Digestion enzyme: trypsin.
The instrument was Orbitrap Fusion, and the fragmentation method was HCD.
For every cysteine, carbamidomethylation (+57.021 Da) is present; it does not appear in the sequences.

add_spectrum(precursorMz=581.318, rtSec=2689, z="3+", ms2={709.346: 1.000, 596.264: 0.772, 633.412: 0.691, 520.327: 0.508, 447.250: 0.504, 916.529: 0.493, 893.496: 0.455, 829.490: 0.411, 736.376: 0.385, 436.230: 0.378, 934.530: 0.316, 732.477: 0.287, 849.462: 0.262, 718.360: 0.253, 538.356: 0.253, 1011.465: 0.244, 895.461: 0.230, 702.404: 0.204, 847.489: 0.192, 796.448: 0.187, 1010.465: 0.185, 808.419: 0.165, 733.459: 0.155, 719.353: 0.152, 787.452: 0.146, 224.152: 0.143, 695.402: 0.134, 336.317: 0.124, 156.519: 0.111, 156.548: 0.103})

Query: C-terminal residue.
Arginine (R).

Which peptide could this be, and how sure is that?
1. HGVLLIVDSVICGFGR (very high)

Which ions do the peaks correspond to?
436.23 = y4, 520.33 = b5, 596.26 = y5, 633.41 = b6, 709.35 = y6, 732.48 = b7, 808.42 = y7, 829.49 = b8-H2O, 847.49 = b8, 895.46 = y8, 916.53 = b9-H2O, 934.53 = b9, 1010.47 = y9

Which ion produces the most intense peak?
The ion y6 accounts for m/z 709.346: the last 6 residues (ICGFGR), charge 1+.

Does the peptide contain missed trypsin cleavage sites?
There are none.

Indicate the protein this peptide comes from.
L-lysine--8-amino-7-oxononanoate transaminase (bioK2, A0A0D8FS89), residues 220 to 235.